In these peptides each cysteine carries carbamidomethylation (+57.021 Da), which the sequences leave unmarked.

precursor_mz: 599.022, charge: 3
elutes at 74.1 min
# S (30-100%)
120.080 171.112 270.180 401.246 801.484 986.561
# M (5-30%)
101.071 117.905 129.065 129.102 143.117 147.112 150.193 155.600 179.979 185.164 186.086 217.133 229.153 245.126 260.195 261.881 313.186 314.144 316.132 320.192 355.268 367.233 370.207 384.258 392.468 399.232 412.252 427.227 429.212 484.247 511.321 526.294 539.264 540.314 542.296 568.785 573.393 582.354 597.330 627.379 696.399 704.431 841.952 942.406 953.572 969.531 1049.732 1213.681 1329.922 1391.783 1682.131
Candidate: VAVLGAAGGIGQPMSLLLK (confident, 99%)
Calculated monoisotopic mass: 1794.0437 Da
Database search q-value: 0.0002
Protein: Malate dehydrogenase (LOC116287870, A0A6P8H4G2)
Ion assignments: y1 = 147.112 | y2 = 260.195 | y5 = 573.393 | y6 = 704.431 | y7 = 801.484 | y7++ = 401.246 | y9 = 986.561 | y12 = 1213.681 | b2 = 171.112 | b3 = 270.180 | b6 = 511.321 | b7 = 582.354 | b9 = 696.399 | y1-H2O = 129.102 | y3-H2O = 355.268 | y9-NH3 = 969.531 | a2 = 143.117 | int GA = 129.065 | int GQ = 186.086 | int LGAA = 313.186 | int PMS = 316.132 | int PMSL = 429.212 | int PMSLL = 542.296 | imm Q = 101.071

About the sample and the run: Organism of origin: Actinia fragacea. Conditions of this sample: extract: SDT buffer protein extract, trypsin digest. Cleavage enzyme: trypsin. Note that the instrument was Q Exactive HF.